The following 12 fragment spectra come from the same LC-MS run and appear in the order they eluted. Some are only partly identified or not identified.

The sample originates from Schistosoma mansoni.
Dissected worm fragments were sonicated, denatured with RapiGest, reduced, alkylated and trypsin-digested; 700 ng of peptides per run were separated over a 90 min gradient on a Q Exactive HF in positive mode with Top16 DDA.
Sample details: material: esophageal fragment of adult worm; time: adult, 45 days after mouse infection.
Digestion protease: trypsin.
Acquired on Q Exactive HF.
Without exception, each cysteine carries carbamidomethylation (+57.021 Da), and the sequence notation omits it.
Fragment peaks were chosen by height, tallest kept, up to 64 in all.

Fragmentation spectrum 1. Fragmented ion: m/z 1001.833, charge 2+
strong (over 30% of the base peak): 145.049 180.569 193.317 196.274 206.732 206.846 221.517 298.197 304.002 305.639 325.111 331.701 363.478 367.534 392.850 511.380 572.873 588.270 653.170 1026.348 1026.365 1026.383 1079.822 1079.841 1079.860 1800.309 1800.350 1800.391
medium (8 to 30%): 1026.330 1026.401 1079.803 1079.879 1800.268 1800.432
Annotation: none
Matches: unknown
Precursor neutral mass: 2001.651 Da

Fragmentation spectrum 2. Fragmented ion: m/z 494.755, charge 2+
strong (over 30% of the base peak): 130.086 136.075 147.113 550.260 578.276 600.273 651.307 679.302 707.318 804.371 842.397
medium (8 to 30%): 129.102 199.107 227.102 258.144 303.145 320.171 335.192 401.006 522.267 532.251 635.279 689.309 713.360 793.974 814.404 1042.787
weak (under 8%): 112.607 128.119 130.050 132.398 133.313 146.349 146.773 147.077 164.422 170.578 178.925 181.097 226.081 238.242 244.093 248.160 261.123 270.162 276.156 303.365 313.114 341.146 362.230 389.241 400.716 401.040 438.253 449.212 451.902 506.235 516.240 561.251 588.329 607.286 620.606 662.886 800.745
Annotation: y1 +K at 147.11, y2 +E at 276.16, y3 +I at 389.24, b6 at 600.27, b7 +I at 713.36, b8 +E at 842.40, y1-H2O at 129.10, y1-NH3 at 130.09, y2-H2O at 258.14, a8 at 814.40
Matches:
1. GRAEADIEK [35%]
Precursor neutral mass: 987.495 Da
Likely co-fragmented peptide: YRETEPENESTK/3 at m/z 494.89, with y2 at 248.16, b2 at 320.17, y3 at 335.19, b3 at 449.21, b4 at 550.26, y5 at 578.28, b5 at 679.30, y6 at 707.32, y7 at 804.37

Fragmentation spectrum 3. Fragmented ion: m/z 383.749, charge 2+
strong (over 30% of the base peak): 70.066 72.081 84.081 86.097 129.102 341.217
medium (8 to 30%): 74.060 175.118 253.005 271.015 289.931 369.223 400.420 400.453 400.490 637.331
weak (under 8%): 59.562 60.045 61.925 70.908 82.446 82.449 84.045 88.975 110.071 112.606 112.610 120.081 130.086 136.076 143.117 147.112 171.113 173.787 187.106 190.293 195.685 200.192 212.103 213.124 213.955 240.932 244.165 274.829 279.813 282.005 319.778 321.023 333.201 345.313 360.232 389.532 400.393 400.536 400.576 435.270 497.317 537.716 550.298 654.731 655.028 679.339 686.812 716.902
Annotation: none
Matches: no reliable match
Precursor neutral mass: 765.483 Da

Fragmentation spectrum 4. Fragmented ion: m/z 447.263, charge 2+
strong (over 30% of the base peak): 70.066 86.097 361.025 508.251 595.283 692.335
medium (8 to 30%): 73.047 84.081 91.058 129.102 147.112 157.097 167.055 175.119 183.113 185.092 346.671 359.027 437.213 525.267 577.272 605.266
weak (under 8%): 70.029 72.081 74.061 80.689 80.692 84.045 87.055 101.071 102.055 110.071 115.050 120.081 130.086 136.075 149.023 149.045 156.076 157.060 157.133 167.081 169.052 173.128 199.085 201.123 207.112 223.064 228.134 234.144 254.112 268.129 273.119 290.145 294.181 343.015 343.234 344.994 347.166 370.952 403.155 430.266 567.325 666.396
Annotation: y1 +K at 147.11, y3 +PV at 343.23, y4 +S at 430.27, y5 +H at 567.33, y6 +V at 666.40, b2 +IN at 228.13, y1-H2O at 129.10, y1-NH3 at 130.09, imm(P) at 70.07, imm(V) at 72.08, imm(K-NH3) at 84.08, imm(L/I) at 86.10, imm(N) at 87.06, imm(H) at 110.07
Matches:
1. INVHSPVK [75%]
Precursor neutral mass: 892.511 Da
Likely co-fragmented peptide: GGSPSAFDR/2 at m/z 447.21, with b2 at 115.05, y1 at 175.12, y2 at 290.15, y3 at 437.21, y4 at 508.25, y5 at 595.28, y6 at 692.34

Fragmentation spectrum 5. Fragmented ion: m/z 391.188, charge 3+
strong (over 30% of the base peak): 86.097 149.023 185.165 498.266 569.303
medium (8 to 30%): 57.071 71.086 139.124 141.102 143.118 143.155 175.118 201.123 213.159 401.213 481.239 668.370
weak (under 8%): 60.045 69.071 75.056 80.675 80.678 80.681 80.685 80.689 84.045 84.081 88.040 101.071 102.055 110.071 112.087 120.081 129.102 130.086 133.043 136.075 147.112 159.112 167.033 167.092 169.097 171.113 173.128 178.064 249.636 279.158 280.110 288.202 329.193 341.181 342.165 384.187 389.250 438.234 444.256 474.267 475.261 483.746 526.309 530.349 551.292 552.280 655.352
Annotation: y1 +R at 175.12, y3 +LT at 389.25, y4 +H at 526.31, y5 +E at 655.35, a1 at 88.04, a2 at 201.12, internal EHLT at 481.24, imm(E-H2O) at 84.05, imm(L/I) at 86.10, imm(Q) at 101.07, imm(E) at 102.06, imm(H) at 110.07, imm(R-NH3) at 112.09, imm(C(cam)) at 133.04
Matches:
1. DICQEHLTR [30%]
Precursor neutral mass: 1170.542 Da
Likely co-fragmented peptide: IVAPPER/2 at m/z 391.23, with b2 at 213.16, y3 at 401.21, y4 at 498.27, y5 at 569.30, y6 at 668.37

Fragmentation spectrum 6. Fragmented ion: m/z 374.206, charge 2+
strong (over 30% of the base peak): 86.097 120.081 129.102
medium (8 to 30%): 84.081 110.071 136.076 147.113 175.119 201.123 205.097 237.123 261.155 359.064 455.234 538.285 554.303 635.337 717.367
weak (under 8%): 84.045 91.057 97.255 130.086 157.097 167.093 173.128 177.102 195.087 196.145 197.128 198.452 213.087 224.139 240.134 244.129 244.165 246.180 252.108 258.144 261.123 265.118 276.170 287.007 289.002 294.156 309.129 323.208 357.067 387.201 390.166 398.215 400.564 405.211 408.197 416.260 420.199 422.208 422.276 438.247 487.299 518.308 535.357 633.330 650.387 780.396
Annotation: none
Matches: unidentified
Precursor neutral mass: 746.397 Da
A peptide near this m/z would explain some peaks: FGVTYVGHNK/3 at m/z 374.53, with y1 at 147.11, b2 at 205.10, y2 at 261.16, y3 at 398.22, b4 at 405.21, y4 at 455.23, y5 at 554.30, y6 at 717.37

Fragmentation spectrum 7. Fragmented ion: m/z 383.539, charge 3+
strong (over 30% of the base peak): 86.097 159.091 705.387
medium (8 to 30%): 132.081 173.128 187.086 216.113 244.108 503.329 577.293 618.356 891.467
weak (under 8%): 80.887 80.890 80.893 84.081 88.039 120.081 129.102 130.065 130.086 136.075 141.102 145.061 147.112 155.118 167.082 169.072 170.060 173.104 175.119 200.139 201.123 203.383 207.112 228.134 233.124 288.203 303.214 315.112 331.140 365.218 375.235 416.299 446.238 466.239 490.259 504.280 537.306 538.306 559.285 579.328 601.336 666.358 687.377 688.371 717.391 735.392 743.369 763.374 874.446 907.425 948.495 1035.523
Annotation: none
Matches: no confident match
Precursor neutral mass: 1147.595 Da

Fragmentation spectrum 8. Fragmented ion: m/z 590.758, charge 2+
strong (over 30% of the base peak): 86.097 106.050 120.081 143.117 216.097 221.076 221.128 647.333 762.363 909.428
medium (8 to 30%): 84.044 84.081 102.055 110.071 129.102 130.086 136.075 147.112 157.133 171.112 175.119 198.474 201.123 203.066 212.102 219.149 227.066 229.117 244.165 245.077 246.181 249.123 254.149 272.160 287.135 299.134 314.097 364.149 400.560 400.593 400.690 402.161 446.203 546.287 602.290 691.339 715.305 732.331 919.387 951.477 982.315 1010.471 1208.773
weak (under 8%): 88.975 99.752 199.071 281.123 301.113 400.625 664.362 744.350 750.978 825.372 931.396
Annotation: y1 +S at 106.05, y2 +D at 221.08, b2 +TN at 216.10, b3 +A at 287.14, b7 at 732.33, y2-H2O at 203.07, b2-NH3 at 199.07, b7-NH3 at 715.31, imm(E-H2O) at 84.04, imm(E) at 102.06, imm(F) at 120.08
Matches:
1. TNAPNSFVEDS [85%]
Chemical formula: C49H73N13O21 | Explained intensity: 23% | Organism: Schistosoma mansoni | Precursor neutral mass: 1179.501 Da
Likely co-fragmented peptide: GITFDTGGADVK/2 at m/z 590.80, with y1 at 147.11, b2 at 171.11, y2 at 246.18, b3 at 272.16, y6 at 546.29, y7 at 647.33, y8 at 762.36, y9 at 909.43, y10 at 1010.47

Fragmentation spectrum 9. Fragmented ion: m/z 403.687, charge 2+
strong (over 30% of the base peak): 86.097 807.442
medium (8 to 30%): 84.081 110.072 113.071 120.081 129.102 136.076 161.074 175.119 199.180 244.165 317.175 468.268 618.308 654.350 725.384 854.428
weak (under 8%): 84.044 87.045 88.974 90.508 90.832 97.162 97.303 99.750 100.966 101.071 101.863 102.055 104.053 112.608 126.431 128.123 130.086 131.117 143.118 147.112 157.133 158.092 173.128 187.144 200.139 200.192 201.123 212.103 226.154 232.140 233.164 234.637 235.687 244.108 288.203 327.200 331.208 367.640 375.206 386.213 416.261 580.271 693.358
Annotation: y1 +K at 147.11, y2 +P at 244.17, y3 +M at 375.21, y5 +GW at 618.31, y1-H2O at 129.10, y1-NH3 at 130.09, y2-H2O at 226.15, a2 at 161.07, imm(K-NH3) at 84.08, imm(M) at 104.05
Matches:
1. GMGWMPK [80%]
Precursor neutral mass: 805.359 Da
Likely co-fragmented peptide: ILQEAWHVGR/3 at m/z 403.55, with y1 at 175.12, y2 at 232.14, y3 at 331.21, y4 at 468.27, y5 at 654.35, y6 at 725.38, y7 at 854.43

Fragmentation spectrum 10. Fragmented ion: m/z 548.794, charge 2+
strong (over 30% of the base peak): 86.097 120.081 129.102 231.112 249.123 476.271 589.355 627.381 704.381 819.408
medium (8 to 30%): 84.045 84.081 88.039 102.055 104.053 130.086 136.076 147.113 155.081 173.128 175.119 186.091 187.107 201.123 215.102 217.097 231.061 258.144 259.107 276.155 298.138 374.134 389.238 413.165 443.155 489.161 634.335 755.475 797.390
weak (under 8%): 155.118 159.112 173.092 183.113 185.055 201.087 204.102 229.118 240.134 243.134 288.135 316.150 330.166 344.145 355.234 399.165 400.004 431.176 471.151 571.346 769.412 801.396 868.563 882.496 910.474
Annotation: y1 +R at 175.12, y5 at 634.34, y6 +Y at 797.39, y7 +I at 910.47, b2 +SV at 187.11, a2 at 159.11, imm(L/I) at 86.10, imm(Y) at 136.08
Matches:
1. SVIYSVICR [60%]
Precursor neutral mass: 1095.573 Da
Likely co-fragmented peptide: EFDDLSLEK/2 at m/z 548.26, with y1 at 147.11, y2 at 276.16, y3 at 389.24, y4 at 476.27, y5 at 589.36, y6 at 704.38, y7 at 819.41

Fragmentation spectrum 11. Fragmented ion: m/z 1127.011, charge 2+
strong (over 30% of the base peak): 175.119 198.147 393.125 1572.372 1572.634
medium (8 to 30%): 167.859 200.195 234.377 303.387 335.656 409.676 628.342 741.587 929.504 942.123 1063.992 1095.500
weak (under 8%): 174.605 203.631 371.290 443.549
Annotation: none
Matches: not identified
Precursor neutral mass: 2252.007 Da

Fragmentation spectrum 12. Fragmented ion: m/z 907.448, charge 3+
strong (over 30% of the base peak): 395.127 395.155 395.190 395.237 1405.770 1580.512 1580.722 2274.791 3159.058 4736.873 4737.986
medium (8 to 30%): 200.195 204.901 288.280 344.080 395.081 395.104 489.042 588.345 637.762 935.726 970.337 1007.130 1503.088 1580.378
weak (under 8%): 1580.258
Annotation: none
Matches: unassigned
Precursor neutral mass: 2719.322 Da